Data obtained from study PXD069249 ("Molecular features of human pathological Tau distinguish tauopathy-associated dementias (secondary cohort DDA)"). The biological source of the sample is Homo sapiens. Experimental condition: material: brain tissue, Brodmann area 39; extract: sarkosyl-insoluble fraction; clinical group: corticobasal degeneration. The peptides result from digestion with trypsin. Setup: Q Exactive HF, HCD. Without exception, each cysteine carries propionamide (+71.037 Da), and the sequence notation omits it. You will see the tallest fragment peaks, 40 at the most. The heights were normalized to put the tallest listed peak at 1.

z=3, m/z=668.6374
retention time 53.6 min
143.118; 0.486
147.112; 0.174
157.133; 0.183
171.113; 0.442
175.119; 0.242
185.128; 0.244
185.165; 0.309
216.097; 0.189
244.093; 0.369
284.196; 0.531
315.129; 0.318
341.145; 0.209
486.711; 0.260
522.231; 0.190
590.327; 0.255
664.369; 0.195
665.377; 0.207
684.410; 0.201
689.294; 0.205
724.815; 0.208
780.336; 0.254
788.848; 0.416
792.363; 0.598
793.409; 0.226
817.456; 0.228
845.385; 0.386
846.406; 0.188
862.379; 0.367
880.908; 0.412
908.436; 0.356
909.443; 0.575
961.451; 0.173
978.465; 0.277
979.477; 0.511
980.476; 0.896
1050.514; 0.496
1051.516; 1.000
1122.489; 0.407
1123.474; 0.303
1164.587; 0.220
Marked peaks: 175.119 (y1 +R), 862.379 (y7), 961.451 (y8 +V), 689.294 (y12²⁺), 724.815 (y13²⁺ +A), 788.848 (y14²⁺ +Q), 845.385 (y15²⁺ +I), 880.908 (y16²⁺ +A), 244.093 (b2 +NE), 315.129 (b3 +A), 486.711 (b9²⁺), 522.231 (b10²⁺ +A), 780.336 (y14-NH3²⁺), 216.097 (a2)
Candidate: NEAIQAAHDAVAQEGQCR, carrying a sodium ion in place of a proton (+21.982 Da) at an undetermined site
Probability: 90%
Protein match: Ubiquitin carboxyl-terminal hydrolase isozyme L1 (UCHL1, P09936); Position in protein: 136-153; Species: Homo sapiens; Observed mass: 2002.890 Da